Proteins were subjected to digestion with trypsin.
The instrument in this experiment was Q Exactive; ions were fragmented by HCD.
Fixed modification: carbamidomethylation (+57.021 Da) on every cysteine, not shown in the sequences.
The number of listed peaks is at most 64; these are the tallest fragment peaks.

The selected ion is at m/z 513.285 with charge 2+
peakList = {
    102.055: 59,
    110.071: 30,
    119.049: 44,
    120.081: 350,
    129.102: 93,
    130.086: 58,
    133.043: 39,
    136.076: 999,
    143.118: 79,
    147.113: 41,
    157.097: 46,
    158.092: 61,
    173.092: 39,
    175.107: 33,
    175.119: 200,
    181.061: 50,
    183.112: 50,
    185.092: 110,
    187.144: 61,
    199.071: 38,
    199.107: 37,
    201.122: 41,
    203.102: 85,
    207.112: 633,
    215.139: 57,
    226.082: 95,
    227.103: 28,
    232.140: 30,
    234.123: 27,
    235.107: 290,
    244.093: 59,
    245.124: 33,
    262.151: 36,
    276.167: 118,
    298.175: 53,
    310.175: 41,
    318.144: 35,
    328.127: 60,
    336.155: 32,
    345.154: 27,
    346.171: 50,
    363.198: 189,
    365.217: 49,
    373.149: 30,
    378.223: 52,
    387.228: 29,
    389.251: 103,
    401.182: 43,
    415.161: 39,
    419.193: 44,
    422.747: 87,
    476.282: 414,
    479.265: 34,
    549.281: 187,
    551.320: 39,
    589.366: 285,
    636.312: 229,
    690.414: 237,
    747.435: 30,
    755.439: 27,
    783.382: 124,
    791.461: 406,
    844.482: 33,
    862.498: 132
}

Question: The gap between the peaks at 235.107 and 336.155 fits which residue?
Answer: Subtraction gives 101.048, which matches the residue mass of threonine (T) (101.048).

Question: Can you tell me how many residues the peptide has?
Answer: Peptide length = 9 residues.

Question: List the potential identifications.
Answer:
#1 YATTIITSR (prob. 99%)

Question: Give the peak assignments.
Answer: 136.076 (imm. Y); 158.092 (y(1)-NH3); 173.092 (int AT); 175.107 (int TT-CO); 175.119 (y(1)); 185.092 (int TT-H2O); 187.144 (int TI-CO); 203.102 (int TT); 207.112 (a(2)); 215.139 (int TI); 235.107 (b(2)); 245.124 (y(2)-NH3); 262.151 (y(2)); 318.144 (b(3)-H2O); 336.155 (b(3)); 346.171 (y(3)-NH3); 363.198 (y(3)); 387.228 (y(7)-H2O^2); 419.193 (b(4)-H2O); 422.747 (y(8)-H2O^2); 476.282 (y(4)); 589.366 (y(5)); 690.414 (y(6)); 791.461 (y(7)); 844.482 (y(8)-H2O); 862.498 (y(8))

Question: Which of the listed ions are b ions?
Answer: b2 and b3.